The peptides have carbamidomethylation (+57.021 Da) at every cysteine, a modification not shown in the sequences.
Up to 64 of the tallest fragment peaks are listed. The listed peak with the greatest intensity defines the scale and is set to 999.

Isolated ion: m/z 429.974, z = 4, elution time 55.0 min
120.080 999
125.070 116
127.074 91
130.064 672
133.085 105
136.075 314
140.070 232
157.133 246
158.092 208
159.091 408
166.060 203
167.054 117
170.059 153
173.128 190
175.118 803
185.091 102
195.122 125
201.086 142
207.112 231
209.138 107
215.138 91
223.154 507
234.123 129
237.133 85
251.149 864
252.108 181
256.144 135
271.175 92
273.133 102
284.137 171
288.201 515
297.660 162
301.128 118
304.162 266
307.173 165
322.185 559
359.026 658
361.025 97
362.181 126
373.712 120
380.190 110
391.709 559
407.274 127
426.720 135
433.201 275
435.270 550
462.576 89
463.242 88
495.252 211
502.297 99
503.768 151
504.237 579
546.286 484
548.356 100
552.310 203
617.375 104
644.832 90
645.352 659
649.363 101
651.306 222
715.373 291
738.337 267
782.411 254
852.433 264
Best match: ALHNWAELHVEELR
Match confidence: 0.90
PTMs: none
Molecular formula: C77H117N23O22
Monoisotopic mass: 1715.8744 Da
Explained intensity: 31%
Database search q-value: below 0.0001
Protein: Putative HTH-type transcriptional regulator YtfH (NITMOv2_1944, A0A0K2GBN6)
Location: 81-94
Neutral mass: 1715.867 Da
Interpreted peaks: 157.133 (a2) | 158.092 (y1-NH3) | 159.091 (W immonium) | 175.118 (y1) | 271.175 (y2-NH3) | 288.201 (y2) | 322.185 (b3) | 362.181 (ELH-H2O internal) | 380.190 (ELH internal) | 391.709 (y6^2+) | 503.768 (y8-H2O^2+) | 546.286 (y4) | 645.352 (y5) | 782.411 (y6)
Probable co-eluting peptide: HIALISFAEER, 3+, precursor 429.23. Ions: 251.149 (b2) | 304.162 (y2) | 433.201 (y3) | 435.270 (b4) | 504.237 (y4) | 548.356 (b5) | 651.306 (y5) | 738.337 (y6)

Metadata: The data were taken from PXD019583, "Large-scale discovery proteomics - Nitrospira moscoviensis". Organism: Nitrospira moscoviensis. Sample details: run type: fraction series; strain: M-1; genome: NZ_CP011801.1; material: cells; medium: NOB mineral salts medium with nitrite; setting: membrane bioreactor, steady state; extract: soluble protein fraction, high pH reversed-phase fractionated; fraction: high pH fraction 6. Proteolysis: trypsin. Spectrometer: Q Exactive.